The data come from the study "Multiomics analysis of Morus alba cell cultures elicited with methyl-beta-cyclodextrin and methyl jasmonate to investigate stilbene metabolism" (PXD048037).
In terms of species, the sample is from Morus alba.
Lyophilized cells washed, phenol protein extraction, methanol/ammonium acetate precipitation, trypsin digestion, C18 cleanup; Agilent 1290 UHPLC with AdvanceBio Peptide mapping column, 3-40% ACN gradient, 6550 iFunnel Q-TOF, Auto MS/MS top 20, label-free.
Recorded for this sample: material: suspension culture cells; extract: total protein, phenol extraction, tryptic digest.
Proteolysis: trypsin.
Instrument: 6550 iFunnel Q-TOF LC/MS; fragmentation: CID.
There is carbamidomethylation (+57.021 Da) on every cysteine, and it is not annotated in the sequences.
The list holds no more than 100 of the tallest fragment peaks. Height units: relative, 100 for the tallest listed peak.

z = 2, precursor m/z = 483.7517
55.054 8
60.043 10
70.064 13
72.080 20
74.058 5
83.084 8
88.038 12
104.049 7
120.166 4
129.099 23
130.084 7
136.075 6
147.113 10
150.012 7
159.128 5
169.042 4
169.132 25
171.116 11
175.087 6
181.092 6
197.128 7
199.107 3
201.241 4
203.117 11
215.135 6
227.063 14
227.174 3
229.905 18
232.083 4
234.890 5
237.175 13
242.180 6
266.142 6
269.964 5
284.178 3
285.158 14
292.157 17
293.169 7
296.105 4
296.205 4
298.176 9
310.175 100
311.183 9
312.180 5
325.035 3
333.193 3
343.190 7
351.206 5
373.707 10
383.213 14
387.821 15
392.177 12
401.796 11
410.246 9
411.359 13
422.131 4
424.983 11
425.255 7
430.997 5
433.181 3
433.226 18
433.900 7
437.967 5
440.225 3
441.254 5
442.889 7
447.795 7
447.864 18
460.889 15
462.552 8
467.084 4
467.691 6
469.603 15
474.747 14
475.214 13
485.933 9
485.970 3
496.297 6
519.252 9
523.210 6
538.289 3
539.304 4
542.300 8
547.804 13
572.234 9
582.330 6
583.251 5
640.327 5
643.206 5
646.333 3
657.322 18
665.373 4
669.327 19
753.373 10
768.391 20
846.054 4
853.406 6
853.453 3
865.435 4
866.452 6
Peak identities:
147.113,y1+ +K
310.175,y2+ +Y
538.289,y4+ +LD
669.327,y5+ +M
768.391,y6+ +V
865.435,y7+ +P
433.226,y7++
199.107,b2+ +TP
298.176,b3+ +V
542.300,b5+ +ML
657.322,b6+ +D
130.084,y1-NH3+
171.116,a2+
474.747,parent-H2O++
441.254,internal PVML
70.064,immonium P
72.080,immonium V
74.058,immonium T
88.038,immonium D
136.075,immonium Y
Top candidate: TPVMLDYK
P(correct): 0.99
Alternatives: none
Mods: none
Molecular formula: C44H71N9O13S
Matched intensity: 32%
Precursor neutral mass: 965.489 Da